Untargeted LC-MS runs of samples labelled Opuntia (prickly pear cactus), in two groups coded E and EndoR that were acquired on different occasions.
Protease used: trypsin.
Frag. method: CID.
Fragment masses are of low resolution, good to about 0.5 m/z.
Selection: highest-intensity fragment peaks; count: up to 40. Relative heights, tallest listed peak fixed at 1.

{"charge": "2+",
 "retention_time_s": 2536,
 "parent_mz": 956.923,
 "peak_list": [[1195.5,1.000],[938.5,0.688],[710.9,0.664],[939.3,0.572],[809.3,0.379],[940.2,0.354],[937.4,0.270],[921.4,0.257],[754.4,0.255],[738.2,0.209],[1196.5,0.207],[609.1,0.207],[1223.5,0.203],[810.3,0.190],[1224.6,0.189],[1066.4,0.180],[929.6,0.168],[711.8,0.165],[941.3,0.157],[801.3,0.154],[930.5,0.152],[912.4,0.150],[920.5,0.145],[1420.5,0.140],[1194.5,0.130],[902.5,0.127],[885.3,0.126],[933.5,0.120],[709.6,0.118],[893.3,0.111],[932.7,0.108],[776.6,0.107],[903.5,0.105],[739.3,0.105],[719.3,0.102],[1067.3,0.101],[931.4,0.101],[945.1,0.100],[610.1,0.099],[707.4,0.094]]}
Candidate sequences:
1. (-17.03)-QMYSPEQEKAEYEAAR 99%
Modifications: cyclisation to pyroglutamate on the N-terminus | Molecular formula: C82H121N21O30S | Calculated mass: 1911.8309 Da | Matched intensity: 34% | Bond coverage: 8 of 15 | Order taken from the database: Q1-Y3, P5-E6, Y12-R16
Annotation: 710.9 [y12^2], 809.3 [y7], 937.4 [y8], 754.4 [y13^2], 738.2 [y6], 609.1 [y5], 810.3 [y7 13C], 1066.4 [y9], 1420.5 [y12], 1194.5 [y10], 739.3 [y6 13C], 719.3 [b6], 1067.3 [y9 13C], 610.1 [y5 13C]